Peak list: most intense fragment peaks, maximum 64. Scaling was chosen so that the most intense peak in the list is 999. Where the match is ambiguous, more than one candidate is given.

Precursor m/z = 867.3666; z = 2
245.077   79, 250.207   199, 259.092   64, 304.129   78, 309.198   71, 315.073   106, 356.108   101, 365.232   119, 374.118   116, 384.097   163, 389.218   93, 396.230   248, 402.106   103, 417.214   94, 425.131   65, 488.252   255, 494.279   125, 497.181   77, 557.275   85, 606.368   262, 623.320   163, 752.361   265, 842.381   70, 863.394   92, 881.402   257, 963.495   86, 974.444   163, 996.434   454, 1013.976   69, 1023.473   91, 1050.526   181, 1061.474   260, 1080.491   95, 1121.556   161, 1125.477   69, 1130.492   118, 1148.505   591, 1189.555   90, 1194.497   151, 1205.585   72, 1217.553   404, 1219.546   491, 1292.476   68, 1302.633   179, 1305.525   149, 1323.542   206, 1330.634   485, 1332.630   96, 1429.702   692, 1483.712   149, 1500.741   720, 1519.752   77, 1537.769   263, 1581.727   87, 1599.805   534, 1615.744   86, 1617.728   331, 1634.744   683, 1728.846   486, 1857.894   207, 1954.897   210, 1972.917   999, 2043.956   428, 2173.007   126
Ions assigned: y(2) +QR[Label:13C(6)] 309.198, y(3) +S 396.230, y(5) +PI 606.368, y(8) +SNS[Phospho] 974.444, y(9) +S 1061.474, y(10) +S 1148.505, y(11) +A 1219.546, y(12) +L 1332.630, b(2) +S[Phospho]F 315.073, b(3) +S 402.106, y(9)-H3PO4 963.495, y(10)-H3PO4 1050.526, y(10)-H2O 1130.492, y(11)-H3PO4 1121.556, b(3)-H3PO4 304.129, b(3)-H2O 384.097, b(4)-H3PO4 417.214, b(4)-H2O 497.181, b(5)-H3PO4 488.252, b(9)-H3PO4 863.394
ID: S[Phospho]FSLASSSNS[Phospho]PISQR[Label:13C(6)]
Confidence in the match: highly likely
Mods: phosphorylation on S1, phosphorylation on S10 and a heavy SILAC label on R15 | Formula: C59[13C]6H108N20O31P2 | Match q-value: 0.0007 | Protein match: Oxysterol-binding protein-related protein 11 (OSBPL11, Q9BXB4) | Residues: 172-186 | Order not shown by the fragments: S1-F2, S8-S10, P11-I12, Q14-R15

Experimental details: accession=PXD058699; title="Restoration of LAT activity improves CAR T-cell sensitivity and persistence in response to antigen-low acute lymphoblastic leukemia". Organism of origin: Homo sapiens. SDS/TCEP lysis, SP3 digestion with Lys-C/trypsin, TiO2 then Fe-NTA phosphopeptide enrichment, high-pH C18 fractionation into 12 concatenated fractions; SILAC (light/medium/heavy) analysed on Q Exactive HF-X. Protease: trypsin. These spectra were measured on Q Exactive HF-X. The software merged each recognised isotope cluster into one peak at charge 1.